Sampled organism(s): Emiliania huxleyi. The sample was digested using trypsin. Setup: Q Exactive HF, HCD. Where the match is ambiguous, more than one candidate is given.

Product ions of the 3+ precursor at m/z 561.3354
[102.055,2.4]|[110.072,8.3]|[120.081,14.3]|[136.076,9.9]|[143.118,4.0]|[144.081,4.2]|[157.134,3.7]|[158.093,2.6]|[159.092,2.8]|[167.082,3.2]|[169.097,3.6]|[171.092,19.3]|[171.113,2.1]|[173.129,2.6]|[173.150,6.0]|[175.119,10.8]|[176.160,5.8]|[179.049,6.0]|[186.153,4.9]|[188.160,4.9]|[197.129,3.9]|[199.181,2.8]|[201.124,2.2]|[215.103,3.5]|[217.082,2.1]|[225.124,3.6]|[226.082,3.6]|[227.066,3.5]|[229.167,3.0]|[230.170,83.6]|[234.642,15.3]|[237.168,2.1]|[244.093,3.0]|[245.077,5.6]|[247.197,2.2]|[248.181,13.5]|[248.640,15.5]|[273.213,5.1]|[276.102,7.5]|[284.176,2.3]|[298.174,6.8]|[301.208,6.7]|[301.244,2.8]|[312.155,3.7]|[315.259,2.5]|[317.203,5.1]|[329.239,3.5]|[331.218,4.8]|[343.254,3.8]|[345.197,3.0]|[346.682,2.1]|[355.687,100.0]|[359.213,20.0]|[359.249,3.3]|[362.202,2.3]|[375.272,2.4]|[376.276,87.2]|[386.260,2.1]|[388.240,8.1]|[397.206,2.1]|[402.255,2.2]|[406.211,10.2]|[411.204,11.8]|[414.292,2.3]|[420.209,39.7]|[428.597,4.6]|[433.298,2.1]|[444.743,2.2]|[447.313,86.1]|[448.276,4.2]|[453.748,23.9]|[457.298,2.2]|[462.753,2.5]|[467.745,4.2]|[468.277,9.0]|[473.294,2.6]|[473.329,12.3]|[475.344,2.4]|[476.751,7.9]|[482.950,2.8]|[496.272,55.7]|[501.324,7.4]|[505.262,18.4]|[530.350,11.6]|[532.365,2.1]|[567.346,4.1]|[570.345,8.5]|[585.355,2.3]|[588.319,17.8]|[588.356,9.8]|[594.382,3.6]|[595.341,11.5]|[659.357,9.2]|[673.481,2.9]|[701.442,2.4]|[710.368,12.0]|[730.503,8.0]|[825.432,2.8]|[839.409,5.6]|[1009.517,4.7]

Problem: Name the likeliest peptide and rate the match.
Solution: {"(+229.16)-EHVDELGLLAK(+229.16)": "very high"}

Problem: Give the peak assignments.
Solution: immonium E 102.055; immonium H 110.072; LG-CO internal 143.118; LG internal 171.113; VD internal 215.103; DE-CO internal 217.082; DE-H2O internal 227.066; cleaved tag 230.170; DE internal 245.077; b2++ 248.640; b3++ 298.174; a1 331.218; b4-H2O++ 346.682; b4++ 355.687; b1 359.213; y1-NH3 359.249; y1 376.276; b5-H2O++ 411.204; b5++ 420.209; y2 447.313; b6-H2O++ 467.745; a2 468.277; b6++ 476.751; b2 496.272; b7++ 505.262; a3 567.346; y9-NH3++ 585.355; b3 595.341; y4 673.481; b4 710.368; y5 730.503; b5 839.409; b7 1009.517